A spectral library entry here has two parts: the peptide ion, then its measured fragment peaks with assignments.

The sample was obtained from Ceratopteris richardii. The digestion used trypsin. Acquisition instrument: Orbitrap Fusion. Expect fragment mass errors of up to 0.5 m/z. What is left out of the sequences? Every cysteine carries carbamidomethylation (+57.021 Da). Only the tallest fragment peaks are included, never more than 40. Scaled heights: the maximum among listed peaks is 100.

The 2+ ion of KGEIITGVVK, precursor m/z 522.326
(171.16 8)
(199.10 11)
(246.17 11) [y(2)]
(375.26 7)
(423.27 12)
(428.18 17) [b(4)]
(436.76 13)
(460.28 36)
(461.25 7)
(473.08 14)
(491.40 10)
(499.94 8)
(500.71 11)
(503.16 17) [y(5)]
(504.12 14)
(505.02 19)
(510.25 11)
(511.24 8)
(513.03 45)
(513.72 100) [parent-18^2+]
(514.33 43)
(567.33 9)
(584.26 12)
(616.42 33) [y(6)]
(617.39 10) [y(6) isotope]
(651.50 9)
(686.36 11)
(729.48 13) [y(7)]
(731.40 12)
(798.43 24) [b(8)]
(799.44 9) [b(8) isotope]
(801.39 16)
(802.45 14)
(845.41 81)
(846.36 34)
(858.50 11) [y(8)]
(897.51 31) [b(9)]
(898.50 13)
(915.52 71) [y(9)]
(916.55 32) [y(9) isotope]
ID confidence: confident, 99%

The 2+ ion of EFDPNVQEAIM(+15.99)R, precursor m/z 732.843
(322.30 11)
(435.21 13) [y(3)]
(506.32 17) [y(4)]
(528.61 9)
(537.36 100) [y(9)^2+]
(585.38 11)
(594.88 43) [y(10)^2+]
(611.89 8)
(628.86 28)
(635.26 20) [y(5)]
(636.33 12)
(639.04 12)
(654.80 10)
(656.21 11)
(678.93 16)
(684.28 69) [b(6)-18]
(685.33 16) [b(6)-18 isotope]
(700.90 18)
(702.13 27)
(708.60 9)
(710.13 15)
(711.10 10)
(712.84 9)
(714.51 38)
(715.27 31)
(716.29 12)
(720.22 21)
(721.16 16)
(722.40 11)
(723.48 32) [parent-18^2+]
(724.28 16)
(763.37 80) [y(6)]
(764.44 29) [y(6) isotope]
(857.02 11)
(862.35 14) [y(7)]
(941.42 10) [b(8)-18]
(1012.40 9) [b(9)-18]
(1073.51 35) [y(9)]
(1074.56 17) [y(9) isotope]
(1188.59 15) [y(10)]
ID confidence: confident, 99%

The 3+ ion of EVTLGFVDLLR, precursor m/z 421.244
(201.25 3)
(211.10 3) [b(2)-18]
(215.12 4)
(258.77 13) [y(4)^2+]
(276.16 4)
(288.23 16) [y(2)]
(308.32 30) [y(5)^2+]
(312.20 5) [b(3)-18]
(350.91 19)
(359.64 3)
(364.78 23) [b(7)-18^2+]
(373.85 42) [b(7)^2+]
(381.88 5) [y(6)^2+]
(397.28 5)
(401.29 17) [y(3)]
(402.27 3) [y(3) isotope]
(403.22 5)
(407.23 6)
(409.38 32)
(410.39 35) [y(7)^2+]
(411.56 3)
(425.17 3) [b(4)-18]
(467.02 8) [y(8)^2+]
(478.87 5) [b(9)-18^2+]
(482.27 5) [b(5)-18]
(487.95 10) [b(9)^2+]
(500.28 8) [b(5)]
(516.31 100) [y(4)]
(517.33 45)
(518.28 6)
(544.48 4) [b(10)^2+]
(615.40 11) [y(5)]
(616.36 4) [y(5) isotope]
(629.34 13) [b(6)-18]
(630.30 5) [b(6)-18 isotope]
(647.36 40) [b(6)]
(648.36 14) [b(6) isotope]
(728.43 3) [b(7)-18]
(746.40 4) [b(7)]
(861.43 3) [b(8)]
ID confidence: confident, 99%

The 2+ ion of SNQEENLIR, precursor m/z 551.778
(235.14 15)
(236.14 9)
(242.20 7)
(263.05 12)
(288.16 17) [y(2)]
(371.10 7)
(420.24 13)
(442.20 14) [b(4)-17 or y(7)-18^2+]
(451.23 18) [y(7)^2+]
(455.32 13)
(489.25 7)
(495.30 8)
(508.51 9) [y(8)^2+]
(515.38 14) [y(4)]
(519.18 14)
(520.01 7)
(524.84 9)
(525.80 7)
(533.30 31)
(534.28 56)
(535.22 15)
(536.27 7)
(540.20 9)
(541.35 8)
(542.42 61) [parent-18^2+]
(543.30 100)
(644.35 13) [y(5)]
(710.48 9)
(711.24 14)
(712.29 8)
(733.32 13)
(773.41 17) [y(6)]
(774.40 9) [y(6) isotope]
(838.30 31)
(839.33 78)
(840.37 35)
(862.36 34)
(901.44 11) [y(7)]
(911.32 7) [b(8)-17]
(928.51 8) [b(8)]
ID confidence: confident, 99%